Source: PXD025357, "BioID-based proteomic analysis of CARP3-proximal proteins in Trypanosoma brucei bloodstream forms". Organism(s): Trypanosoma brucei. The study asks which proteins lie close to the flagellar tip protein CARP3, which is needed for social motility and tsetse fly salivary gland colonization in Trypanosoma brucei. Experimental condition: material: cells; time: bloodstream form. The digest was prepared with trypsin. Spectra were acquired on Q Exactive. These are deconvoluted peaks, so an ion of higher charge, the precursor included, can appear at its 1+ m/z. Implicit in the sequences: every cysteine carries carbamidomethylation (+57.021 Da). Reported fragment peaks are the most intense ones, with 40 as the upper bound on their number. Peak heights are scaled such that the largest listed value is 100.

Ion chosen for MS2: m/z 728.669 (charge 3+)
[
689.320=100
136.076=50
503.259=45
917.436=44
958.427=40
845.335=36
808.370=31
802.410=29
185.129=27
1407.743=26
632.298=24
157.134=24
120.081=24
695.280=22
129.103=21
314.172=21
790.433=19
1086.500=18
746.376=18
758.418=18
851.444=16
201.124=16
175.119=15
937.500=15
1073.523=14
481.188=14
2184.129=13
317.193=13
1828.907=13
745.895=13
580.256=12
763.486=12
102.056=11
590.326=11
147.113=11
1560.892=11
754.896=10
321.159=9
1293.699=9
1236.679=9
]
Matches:
1) ALELYECMTGVDLGEGEAAR (confidence 99%)
Elemental formula: C91H146N24O34S2
Calculated mass: 2182.9875 Da
Explained intensity: 49%
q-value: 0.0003
Source protein: Kinesin-like protein (Tb10.61.1750, Q388B7)
Position in protein: 246-265
Organism: Trypanosoma brucei
Peak identities:
102.056	imm E
136.076	imm Y
157.134	a2
175.119	y1
185.129	b2
314.172	b3
317.193	y3
503.259	y5
590.326	b5
632.298	y6
689.320	y7
802.410	y8
917.436	y9
1073.523	y11